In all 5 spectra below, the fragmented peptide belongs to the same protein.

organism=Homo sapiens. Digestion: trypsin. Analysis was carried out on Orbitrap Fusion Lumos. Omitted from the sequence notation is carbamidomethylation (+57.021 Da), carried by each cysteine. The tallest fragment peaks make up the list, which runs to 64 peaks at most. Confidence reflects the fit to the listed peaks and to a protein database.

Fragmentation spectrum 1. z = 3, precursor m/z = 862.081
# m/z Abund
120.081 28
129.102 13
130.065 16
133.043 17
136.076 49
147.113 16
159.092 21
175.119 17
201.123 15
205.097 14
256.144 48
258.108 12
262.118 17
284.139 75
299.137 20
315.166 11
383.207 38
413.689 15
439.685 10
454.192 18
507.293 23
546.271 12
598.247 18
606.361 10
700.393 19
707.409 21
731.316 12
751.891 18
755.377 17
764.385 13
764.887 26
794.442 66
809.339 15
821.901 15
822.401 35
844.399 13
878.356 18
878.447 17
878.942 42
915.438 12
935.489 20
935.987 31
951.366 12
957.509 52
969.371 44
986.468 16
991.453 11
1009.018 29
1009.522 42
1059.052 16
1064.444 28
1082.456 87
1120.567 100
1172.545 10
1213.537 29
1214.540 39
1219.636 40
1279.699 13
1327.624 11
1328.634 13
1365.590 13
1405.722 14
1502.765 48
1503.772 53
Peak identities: 147.113 (y(1) +K), 507.293 (y(4) +NFV), 606.361 (y(5) +V), 707.409 (y(6) +T), 794.442 (y(7) +S), 957.509 (y(8) +Y), 1120.567 (y(9) +Y), 1219.636 (y(10) +V), 1405.722 (y(11) +W), 1502.765 (y(12) +P), 751.891 (y(12)^2), 299.137 (b(4)), 598.247 (b(7) +PSD), 809.339 (b(9) +PN), 969.371 (b(10) +C), 1082.456 (b(11) +I), 1365.590 (b(13) +PW), 129.102 (y(1)-H2O), 951.366 (b(10)-H2O), 1064.444 (b(11)-H2O), 201.123 (internal TV), 256.144 (internal PW-CO), 262.118 (internal NF), 284.139 (internal PW), 315.166 (internal TVN), 383.207 (internal PWV), 454.192 (internal PGPSD), 546.271 (internal PWVY), 120.081 (imm. F), 133.043 (imm. C(cam)), 136.076 (imm. Y), 159.092 (imm. W), 1503.772 (y(12) 13C)
Putative peptide: SGPGPSDPNCIPWVYYSTVNFVK (very strong)

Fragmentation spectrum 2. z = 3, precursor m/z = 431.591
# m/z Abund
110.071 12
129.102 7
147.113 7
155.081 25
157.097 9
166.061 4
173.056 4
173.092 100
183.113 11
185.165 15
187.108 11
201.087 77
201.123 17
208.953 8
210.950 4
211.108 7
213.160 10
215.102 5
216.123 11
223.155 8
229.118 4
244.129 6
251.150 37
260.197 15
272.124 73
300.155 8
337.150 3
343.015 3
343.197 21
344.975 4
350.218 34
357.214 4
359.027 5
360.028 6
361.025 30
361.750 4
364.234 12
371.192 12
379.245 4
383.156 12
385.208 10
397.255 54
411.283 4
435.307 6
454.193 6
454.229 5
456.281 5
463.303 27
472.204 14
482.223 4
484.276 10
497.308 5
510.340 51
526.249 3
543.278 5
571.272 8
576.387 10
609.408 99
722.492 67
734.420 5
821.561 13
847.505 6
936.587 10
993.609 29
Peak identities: 147.113 (y(1) +K), 260.197 (y(2) +L), 397.255 (y(3) +H), 510.340 (y(4) +I), 609.408 (y(5) +V), 722.492 (y(6) +I), 361.750 (y(6)^2), 821.561 (y(7) +V), 411.283 (y(7)^2), 936.587 (y(8) +D), 993.609 (y(9) +G), 497.308 (y(9)^2), 201.087 (b(2) +AE), 300.155 (b(3) +V), 472.204 (b(5) +GD), 571.272 (b(6) +V), 129.102 (y(1)-H2O), 379.245 (y(3)-H2O), 454.193 (b(5)-H2O), 173.092 (a(2)), 543.278 (a(6)), 157.097 (internal VG), 173.056 (internal GD), 185.165 (internal VI-CO), 187.108 (internal DV-CO), 201.123 (internal EV-CO), 211.108 (internal EV-H2O), 213.160 (internal VI), 215.102 (internal DV), 223.155 (internal IH-CO), 229.118 (internal EV), 251.150 (internal IH), 272.124 (internal VGD), 350.218 (internal VIH), 364.234 (internal IHL), 371.192 (internal VGDV), 385.208 (internal GDVI), 463.303 (internal IVIH), 110.071 (imm. H)
Putative peptide: AEVGDVIVIHLK (very strong)

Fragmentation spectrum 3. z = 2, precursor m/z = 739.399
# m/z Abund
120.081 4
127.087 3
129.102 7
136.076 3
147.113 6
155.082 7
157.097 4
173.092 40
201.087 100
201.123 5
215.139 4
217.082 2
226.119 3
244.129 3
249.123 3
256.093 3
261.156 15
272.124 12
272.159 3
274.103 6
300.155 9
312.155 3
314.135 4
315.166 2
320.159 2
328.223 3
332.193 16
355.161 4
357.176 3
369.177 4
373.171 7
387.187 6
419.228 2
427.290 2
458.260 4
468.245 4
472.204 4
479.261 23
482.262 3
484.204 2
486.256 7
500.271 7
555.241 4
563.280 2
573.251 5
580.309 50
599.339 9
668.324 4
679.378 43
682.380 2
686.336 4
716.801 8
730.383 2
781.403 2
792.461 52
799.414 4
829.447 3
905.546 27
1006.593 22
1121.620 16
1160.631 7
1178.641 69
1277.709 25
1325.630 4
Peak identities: 147.113 (y(1) +K), 261.156 (y(2) +N), 332.193 (y(3) +A), 479.261 (y(4) +F), 580.309 (y(5) +T), 679.378 (y(6) +V), 792.461 (y(7) +L), 905.546 (y(8) +L), 1006.593 (y(9) +T), 1121.620 (y(10) +D), 1178.641 (y(11) +G), 1277.709 (y(12) +V), 201.087 (b(2) +AE), 300.155 (b(3) +V), 357.176 (b(4) +G), 472.204 (b(5) +D), 573.251 (b(6) +T), 686.336 (b(7) +L), 799.414 (b(8) +L), 129.102 (y(1)-H2O), 244.129 (y(2)-NH3), 315.166 (y(3)-NH3), 563.280 (y(5)-NH3), 1160.631 (y(11)-H2O), 555.241 (b(6)-H2O), 668.324 (b(7)-H2O), 781.403 (b(8)-H2O), 173.092 (a(2)), 272.159 (a(3)), 157.097 (internal VG), 201.123 (internal VT), 215.139 (internal TL), 217.082 (internal DT), 249.123 (internal TF), 256.093 (internal GDT-H2O), 272.124 (internal VGD), 274.103 (internal GDT), 320.159 (internal TFA), 328.223 (internal TLL), 373.171 (internal VGDT), 387.187 (internal GDTL), 419.228 (internal VTFA), 427.290 (internal TLLV), 120.081 (imm. F)
Putative peptide: AEVGDTLLVTFANK (very strong)

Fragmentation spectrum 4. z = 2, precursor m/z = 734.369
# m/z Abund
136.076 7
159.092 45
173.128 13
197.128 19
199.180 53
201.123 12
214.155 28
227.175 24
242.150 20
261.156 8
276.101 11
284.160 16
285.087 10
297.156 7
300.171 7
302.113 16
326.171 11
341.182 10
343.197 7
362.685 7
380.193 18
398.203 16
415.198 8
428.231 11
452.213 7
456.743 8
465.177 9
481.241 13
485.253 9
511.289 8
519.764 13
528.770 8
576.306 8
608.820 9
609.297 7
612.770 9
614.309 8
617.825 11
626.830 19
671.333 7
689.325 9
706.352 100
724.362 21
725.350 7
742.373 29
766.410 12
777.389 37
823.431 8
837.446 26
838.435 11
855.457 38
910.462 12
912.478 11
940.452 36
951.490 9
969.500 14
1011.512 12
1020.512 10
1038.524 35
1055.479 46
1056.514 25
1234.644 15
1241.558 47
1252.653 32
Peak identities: 261.156 (y(2) +NK), 481.241 (y(4) +GY), 609.297 (y(5) +Q), 706.352 (y(6) +P), 777.389 (y(7) +A), 940.452 (y(8) +Y), 1055.479 (y(9) +D), 1241.558 (y(10) +W), 227.175 (b(2) +IL), 689.325 (y(6)-NH3), 612.770 (y(10)-NH3^2), 199.180 (a(2)), 297.156 (internal APQ), 300.171 (internal LW), 302.113 (internal WD), 415.198 (internal LWD), 465.177 (internal WDY), 136.076 (imm. Y), 159.092 (imm. W)
Putative peptide: ILWDYAPQGYNK (very strong)

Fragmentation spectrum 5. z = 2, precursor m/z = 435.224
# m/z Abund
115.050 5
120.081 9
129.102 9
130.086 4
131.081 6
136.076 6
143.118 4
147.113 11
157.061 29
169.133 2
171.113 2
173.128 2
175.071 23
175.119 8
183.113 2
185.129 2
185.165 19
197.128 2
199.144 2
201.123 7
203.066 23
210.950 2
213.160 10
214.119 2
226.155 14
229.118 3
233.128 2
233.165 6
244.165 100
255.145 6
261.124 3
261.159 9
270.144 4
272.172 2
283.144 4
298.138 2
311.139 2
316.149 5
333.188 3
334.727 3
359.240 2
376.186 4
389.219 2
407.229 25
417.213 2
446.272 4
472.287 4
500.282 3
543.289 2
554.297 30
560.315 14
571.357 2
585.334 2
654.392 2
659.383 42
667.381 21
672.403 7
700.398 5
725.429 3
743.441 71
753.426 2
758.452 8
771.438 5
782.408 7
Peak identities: 147.113 (y(1) +K), 244.165 (y(2) +P), 407.229 (y(3) +Y), 554.297 (y(4) +F), 667.381 (y(5) +I), 782.408 (y(6) +D), 203.066 (b(2) +SD), 316.149 (b(3) +I), 129.102 (y(1)-H2O), 130.086 (y(1)-NH3), 226.155 (y(2)-H2O), 389.219 (y(3)-H2O), 298.138 (b(3)-H2O), 175.071 (a(2)), 201.123 (internal DI-CO), 229.118 (internal DI), 233.128 (internal YP-CO), 233.165 (internal IF-CO), 261.124 (internal YP), 261.159 (internal IF), 283.144 (internal FY-CO), 311.139 (internal FY), 376.186 (internal DIF), 120.081 (imm. F), 136.076 (imm. Y)
Putative peptide: SDIFYPK (very strong)

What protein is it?
Ferroxidase HEPHL1 (HEPHL1, Q6MZM0).

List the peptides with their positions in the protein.
AEVGDVIVIHLK (106-117), SDIFYPK (368-374), ILWDYAPQGYNK (389-400), AEVGDTLLVTFANK (463-476), SGPGPSDPNCIPWVYYSTVNFVK (872-894).

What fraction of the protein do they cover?
They cover 68 of 1159 residues (6%).